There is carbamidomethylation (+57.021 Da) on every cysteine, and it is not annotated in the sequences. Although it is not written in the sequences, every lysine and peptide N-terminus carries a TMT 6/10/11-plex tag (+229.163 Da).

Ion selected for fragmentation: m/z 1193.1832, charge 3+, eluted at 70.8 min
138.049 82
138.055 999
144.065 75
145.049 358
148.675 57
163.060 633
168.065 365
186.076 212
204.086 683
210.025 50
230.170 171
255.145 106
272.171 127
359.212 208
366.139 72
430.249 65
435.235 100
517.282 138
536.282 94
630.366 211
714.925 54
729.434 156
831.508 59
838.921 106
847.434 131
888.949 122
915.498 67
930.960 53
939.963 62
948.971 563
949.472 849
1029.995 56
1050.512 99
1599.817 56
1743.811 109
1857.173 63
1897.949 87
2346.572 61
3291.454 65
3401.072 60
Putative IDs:
1) EASIVGENETYPR carrying about 1882 Da of N-glycan of unsettled composition, taking the precursor as the M+2 isotope peak - 90%
Measured neutral mass: 3576.528 Da
Labelled peaks:
oxonium HexNAc fragment	138.055
Y1++ iso1	949.472
oxonium HexNAc	204.086
Y1++	948.971
oxonium HexNAc-2H2O	168.065
oxonium HexNAc-H2O	186.076
b4	630.366
b1	359.212
whole tag	230.170
b5	729.434
b3	517.282
Y0++	847.434
y2	272.171
y2-NH3	255.145
y3	435.235
Y2++	1050.512
y4	536.282
oxonium HexNAc fragment	144.065
oxonium HexHexNAc	366.139
b7	915.498
b2	430.249

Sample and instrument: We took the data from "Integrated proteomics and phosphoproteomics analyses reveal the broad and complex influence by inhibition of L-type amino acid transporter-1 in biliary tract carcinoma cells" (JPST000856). The sample was obtained from Homo sapiens. Experimental condition: strain: KKU-055; material: biliary tract cancer cells; extract: whole proteome. The protein sample was treated with trypsin for digestion. The instrument was Q Exactive.